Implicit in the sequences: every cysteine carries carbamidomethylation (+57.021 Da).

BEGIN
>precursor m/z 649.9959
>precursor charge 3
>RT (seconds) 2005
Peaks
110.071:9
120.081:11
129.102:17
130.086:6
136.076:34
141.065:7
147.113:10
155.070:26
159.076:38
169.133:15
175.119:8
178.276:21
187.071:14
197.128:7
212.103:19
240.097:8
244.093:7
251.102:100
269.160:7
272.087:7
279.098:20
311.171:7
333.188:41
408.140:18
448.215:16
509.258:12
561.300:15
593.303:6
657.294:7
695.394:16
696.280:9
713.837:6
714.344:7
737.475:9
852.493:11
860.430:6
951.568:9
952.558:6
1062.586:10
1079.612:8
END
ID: DAEQDPNVQVDHLNLLK, good
Molecular formula: C83H134N24O30; Calculated mass: 1946.9698 Da; Intensity explained: 25%; Bonds covered: 6 of 16; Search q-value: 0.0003; Taxon: Homo sapiens; Cleavage: one end was not made by the enzyme
Ions assigned: 110.071 is imm(H), 129.102 is y1-H2O, 130.086 is y1-NH3, 147.113 is y1, 159.076 is a2, 187.071 is b2, 311.171 is int. PNV, 695.394 is y12^2, 852.493 is y7, 951.568 is y8, 1062.586 is y9-NH3, 1079.612 is y9

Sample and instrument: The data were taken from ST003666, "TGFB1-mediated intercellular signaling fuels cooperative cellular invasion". The biological source of the sample is Homo sapiens. Protease used: trypsin. MS2 spectra: HCD, acquired on Thermo Orbitrap Fusion Lumos Tribrid.